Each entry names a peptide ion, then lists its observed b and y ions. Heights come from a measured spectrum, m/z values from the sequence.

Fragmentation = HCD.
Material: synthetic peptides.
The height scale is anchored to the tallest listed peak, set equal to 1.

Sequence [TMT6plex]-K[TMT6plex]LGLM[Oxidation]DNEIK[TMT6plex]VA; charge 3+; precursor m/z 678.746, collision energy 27
379.270 : 0.20 b(3)++
435.812 : 0.40 b(4)++
509.330 : 0.20 b(5)++
546.381 : 0.60 y(3)
566.844 : 1.00 b(6)++
659.465 : 0.40 y(4)
688.386 : 0.80 b(8)++
744.928 : 0.20 b(9)++
902.551 : 0.40 y(6)

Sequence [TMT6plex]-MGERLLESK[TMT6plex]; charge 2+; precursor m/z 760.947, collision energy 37
361.211 : 0.42 b(1)
376.276 : 0.83 y(1)
418.232 : 0.18 b(2)
463.308 : 1.00 y(2)
487.813 : 0.58 y(6)++
529.797 : 0.09 b(7)++
547.275 : 0.33 b(3)
573.313 : 0.09 b(8)++
580.845 : 0.16 y(8)++
592.350 : 0.31 y(3)
703.376 : 0.50 b(4)
705.434 : 0.42 y(4)
816.460 : 0.14 b(5)
818.518 : 0.66 y(5)
929.544 : 0.13 b(6)
974.620 : 0.09 y(6)
1058.587 : 0.59 b(7)
1145.619 : 0.23 b(8)
1160.684 : 0.13 y(8)

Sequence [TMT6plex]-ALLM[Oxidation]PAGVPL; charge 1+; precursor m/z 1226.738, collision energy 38
229.155 : 0.13 y(2)
301.207 : 0.48 b(1)
414.291 : 0.84 b(2)
527.375 : 1.00 b(3)
674.411 : 0.25 b(4)
842.501 : 0.04 b(6)
899.522 : 0.07 b(7)
998.591 : 0.02 b(8)

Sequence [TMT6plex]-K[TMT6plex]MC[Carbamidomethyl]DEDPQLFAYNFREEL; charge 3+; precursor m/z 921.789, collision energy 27
497.267 : 0.13 b(4)++
561.788 : 0.03 b(5)++
619.302 : 1.00 b(6)++
667.828 : 0.03 b(7)++
731.857 : 0.18 b(8)++
763.886 : 0.04 y(12)++
788.399 : 0.15 b(9)++
807.400 : 0.03 y(6)
861.933 : 0.07 b(10)++
897.452 : 0.06 b(11)++
970.463 : 0.04 y(7)
1041.500 : 0.07 y(8)
1188.568 : 0.07 y(9)
1237.596 : 0.04 b(6)
1301.652 : 0.03 y(10)
1526.764 : 0.10 y(12)

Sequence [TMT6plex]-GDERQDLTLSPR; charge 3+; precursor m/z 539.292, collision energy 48
175.119 : 0.83 y(1)
272.172 : 0.30 y(2)
287.192 : 0.15 b(1)
344.185 : 0.16 b(4)++
359.204 : 0.28 y(3)
402.219 : 1.00 b(2)
408.214 : 0.07 b(5)++
465.728 : 0.71 b(6)++
472.288 : 0.24 y(4)
522.270 : 0.12 b(7)++
531.261 : 0.28 b(3)
572.793 : 0.10 b(8)++
573.336 : 0.27 y(5)
607.828 : 0.10 y(10)++
629.335 : 0.04 b(9)++
686.420 : 0.24 y(6)
801.446 : 0.09 y(7)
929.505 : 0.06 y(8)

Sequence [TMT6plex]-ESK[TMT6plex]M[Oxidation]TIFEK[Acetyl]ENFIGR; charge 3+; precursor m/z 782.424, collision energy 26
175.119 : 0.29 y(1)
232.140 : 0.19 y(2)
345.224 : 0.16 y(3)
359.213 : 0.29 b(1)
402.255 : 0.15 b(3)++
475.773 : 0.15 b(4)++
492.293 : 0.10 y(4)
526.297 : 0.42 b(5)++
582.839 : 1.00 b(6)++
606.336 : 0.58 y(5)
656.373 : 0.36 b(7)++
720.894 : 0.60 b(8)++
735.378 : 0.28 y(6)
805.947 : 0.34 b(9)++
870.468 : 0.45 b(10)++
905.484 : 0.50 y(7)
927.490 : 0.26 b(11)++
994.030 : 0.16 y(14)++
1001.024 : 0.32 b(12)++
1034.526 : 0.29 y(8)
1057.566 : 0.12 b(13)++
1086.077 : 0.12 b(14)++
1181.595 : 0.53 y(9)
1294.679 : 0.23 y(10)

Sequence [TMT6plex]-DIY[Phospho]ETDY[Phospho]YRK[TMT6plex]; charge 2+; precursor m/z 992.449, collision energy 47
345.197 : 1.00 b(1)
376.276 : 0.27 y(1)
458.281 : 0.21 b(2)
532.377 : 0.03 y(2)
695.440 : 0.03 y(3)
701.311 : 0.05 b(3)
830.353 : 0.02 b(4)
938.470 : 0.04 y(4)
1046.428 : 0.06 b(6)

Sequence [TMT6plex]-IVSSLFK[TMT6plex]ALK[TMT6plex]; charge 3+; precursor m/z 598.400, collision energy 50
343.254 : 1.00 b(1)
376.276 : 0.54 y(1)
442.323 : 0.39 b(2)
459.331 : 0.02 y(4)++
489.360 : 0.31 y(2)
529.355 : 0.36 b(3)
532.865 : 0.02 y(5)++
560.397 : 0.36 y(3)
616.387 : 0.47 b(4)
617.402 : 0.18 b(7)++
676.439 : 0.02 y(8)++
729.471 : 0.25 b(5)
876.539 : 0.14 b(6)
1064.723 : 0.02 y(5)

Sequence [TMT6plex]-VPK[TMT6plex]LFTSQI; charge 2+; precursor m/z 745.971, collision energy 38
260.160 : 0.03 y(2)
329.239 : 1.00 b(1)
347.193 : 0.02 y(3)
426.291 : 0.02 b(2)
448.820 : 0.17 b(4)++
522.354 : 0.32 b(5)++
572.878 : 0.26 b(6)++
581.855 : 0.03 y(8)++
616.394 : 0.21 b(7)++
680.424 : 0.26 b(8)++
783.549 : 0.04 b(3)
896.633 : 0.03 b(4)
1043.702 : 0.03 b(5)
1065.651 : 0.02 y(7)
1162.703 : 0.59 y(8)

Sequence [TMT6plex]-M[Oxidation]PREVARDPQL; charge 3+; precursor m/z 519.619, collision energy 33
132.102 : 0.15 y(1)
260.160 : 0.07 y(2)
315.683 : 0.10 b(3)++
357.213 : 1.00 y(3)
377.206 : 0.20 b(1)
380.205 : 0.18 b(4)++
429.739 : 0.03 b(5)++
465.257 : 0.05 b(6)++
472.240 : 0.02 y(4)
474.258 : 0.03 b(2)
543.308 : 0.05 b(7)++
590.825 : 0.26 y(10)++
600.821 : 0.79 b(8)++
628.341 : 0.03 y(5)
649.348 : 0.13 b(9)++
699.378 : 0.10 y(6)
798.447 : 0.10 y(7)
927.489 : 0.10 y(8)

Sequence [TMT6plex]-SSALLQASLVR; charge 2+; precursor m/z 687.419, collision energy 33
175.119 : 1.00 y(1)
274.187 : 0.08 y(2)
317.202 : 0.41 b(1)
387.271 : 0.05 y(3)
404.234 : 0.19 b(2)
474.303 : 0.09 y(4)
475.271 : 0.33 b(3)
545.341 : 0.13 y(5)
588.355 : 0.59 b(4)
673.399 : 0.24 y(6)
701.440 : 0.51 b(5)
786.483 : 0.24 y(7)
829.498 : 0.27 b(6)
899.567 : 0.13 y(8)
900.535 : 0.20 b(7)
970.604 : 0.15 y(9)
987.567 : 0.19 b(8)
1057.636 : 0.23 y(10)
1100.651 : 0.09 b(9)
1199.720 : 0.12 b(10)

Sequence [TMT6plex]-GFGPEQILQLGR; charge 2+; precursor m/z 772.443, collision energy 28
175.119 : 0.45 y(1)
232.140 : 0.38 y(2)
287.192 : 0.61 b(1)
345.224 : 0.32 y(3)
434.260 : 1.00 b(2)
473.283 : 0.31 y(4)
491.282 : 0.78 b(3)
586.367 : 0.35 y(5)
699.451 : 0.17 y(6)
717.377 : 0.73 b(5)
827.510 : 0.67 y(7)
845.435 : 0.70 b(6)
958.520 : 0.67 b(7)
1053.605 : 0.52 y(9)
1071.604 : 0.56 b(8)
1110.627 : 0.84 y(10)
1199.662 : 0.50 b(9)
1257.695 : 0.33 y(11)
1312.746 : 0.19 b(10)
1369.768 : 0.32 b(11)

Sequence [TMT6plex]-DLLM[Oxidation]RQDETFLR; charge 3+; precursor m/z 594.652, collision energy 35
175.119 : 1.00 y(1)
288.203 : 0.09 y(2)
345.197 : 0.41 b(1)
435.271 : 0.13 y(3)
437.755 : 0.07 b(5)++
458.281 : 0.51 b(2)
532.778 : 0.14 y(8)++
536.319 : 0.39 y(4)
559.297 : 0.35 b(7)++
571.365 : 0.63 b(3)
623.819 : 0.15 b(8)++
665.362 : 0.73 y(5)
674.342 : 0.16 b(9)++
718.401 : 0.05 b(4)
719.380 : 0.10 y(11)++
747.877 : 0.17 b(10)++
780.389 : 0.39 y(6)
804.419 : 0.06 b(11)++
908.447 : 0.23 y(7)

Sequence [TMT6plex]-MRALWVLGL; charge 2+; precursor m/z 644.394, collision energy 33
132.102 : 0.10 y(1)
189.123 : 0.25 y(2)
302.207 : 0.14 y(3)
351.220 : 0.04 b(4)++
444.260 : 0.29 b(5)++
493.794 : 0.82 b(6)++
517.312 : 0.03 b(2)
550.336 : 1.00 b(7)++
578.847 : 0.46 b(8)++
588.349 : 0.36 b(3)
701.433 : 0.06 b(4)
887.512 : 0.18 b(5)
986.581 : 0.30 b(6)
1099.665 : 0.09 b(7)